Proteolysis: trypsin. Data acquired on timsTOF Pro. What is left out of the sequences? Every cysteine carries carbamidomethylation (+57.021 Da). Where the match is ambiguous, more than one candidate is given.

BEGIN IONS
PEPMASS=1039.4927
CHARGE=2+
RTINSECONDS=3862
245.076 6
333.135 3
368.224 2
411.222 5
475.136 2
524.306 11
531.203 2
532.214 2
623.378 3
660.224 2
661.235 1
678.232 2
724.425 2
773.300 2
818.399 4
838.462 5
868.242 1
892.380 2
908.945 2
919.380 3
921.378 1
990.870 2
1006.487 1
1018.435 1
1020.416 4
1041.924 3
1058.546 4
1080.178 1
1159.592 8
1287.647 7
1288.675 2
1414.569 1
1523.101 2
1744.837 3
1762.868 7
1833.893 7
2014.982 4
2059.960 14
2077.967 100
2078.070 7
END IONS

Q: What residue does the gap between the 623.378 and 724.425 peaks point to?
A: Spacing 101.047 -> threonine (T), residue mass 101.048.

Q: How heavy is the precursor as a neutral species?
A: 2076.971 Da, calculated as (m/z − 1.00728) × 2.

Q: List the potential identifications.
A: DEAQSM[+15.9949]IQTGYNTVLTYK
ID confidence: 0.99
Other contenders: none

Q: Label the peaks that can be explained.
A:
2077.967	precursor
524.306	y4
1159.592	y10
1762.868	y15
1833.893	y16
1287.647	y11
245.076	b2
838.462	y7
411.222	y3
1058.546	y9
1020.416	b9
623.378	y5
1744.837	y15-H2O
919.380	b8
531.203	b5
678.232	b6
908.945	y16-NH3(2+)
660.224	b6-H2O
773.300	b7-H2O
724.425	y6

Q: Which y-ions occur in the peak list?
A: y3, y4, y5, y6, y7, y9, y10, y11, y15 and y16.

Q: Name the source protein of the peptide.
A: Complement component 4 (A0A8C1ZHZ7, Cyprinus carpio), residues 1028 to 1045; number of other genes with the same peptide: 7.

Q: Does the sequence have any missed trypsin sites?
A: There are none.

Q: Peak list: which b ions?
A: b2, b5, b6, b8 and b9.